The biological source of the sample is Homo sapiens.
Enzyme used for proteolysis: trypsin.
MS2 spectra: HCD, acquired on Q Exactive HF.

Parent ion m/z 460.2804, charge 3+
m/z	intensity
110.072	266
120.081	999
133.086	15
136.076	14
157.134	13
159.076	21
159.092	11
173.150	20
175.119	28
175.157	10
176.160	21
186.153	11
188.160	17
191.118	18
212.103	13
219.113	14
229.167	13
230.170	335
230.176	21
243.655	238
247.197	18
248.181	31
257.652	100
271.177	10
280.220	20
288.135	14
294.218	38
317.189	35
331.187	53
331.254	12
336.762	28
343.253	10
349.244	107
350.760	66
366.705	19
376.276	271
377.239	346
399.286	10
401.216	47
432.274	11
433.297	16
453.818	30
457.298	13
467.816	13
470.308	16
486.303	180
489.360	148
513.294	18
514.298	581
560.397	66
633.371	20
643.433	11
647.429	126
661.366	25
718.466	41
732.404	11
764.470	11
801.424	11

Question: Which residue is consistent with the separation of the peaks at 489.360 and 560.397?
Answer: Gap 71.037: alanine (A), residue mass 71.037.

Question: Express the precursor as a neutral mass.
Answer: 1377.819 Da = 3 × (m/z − 1.00728).

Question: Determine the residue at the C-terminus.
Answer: Lysine, i.e. K.

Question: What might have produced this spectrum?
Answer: (+229.16)-FHFASALK(+229.16) (99%)

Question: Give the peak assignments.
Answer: 110.072 (imm H), 120.081 (imm F), 159.076 (int AS), 191.118 (int FA-CO), 219.113 (int FA), 230.170 (whole tag), 257.652 (b2^2), 331.187 (b3^2), 349.244 (a1), 366.705 (b4^2), 376.276 (y1), 377.239 (b1), 401.216 (b5-H2O^2), 486.303 (a2), 489.360 (y2), 514.298 (b2), 560.397 (y3), 633.371 (a3), 647.429 (y4), 661.366 (b3), 718.466 (y5), 732.404 (b4), 801.424 (b5-H2O)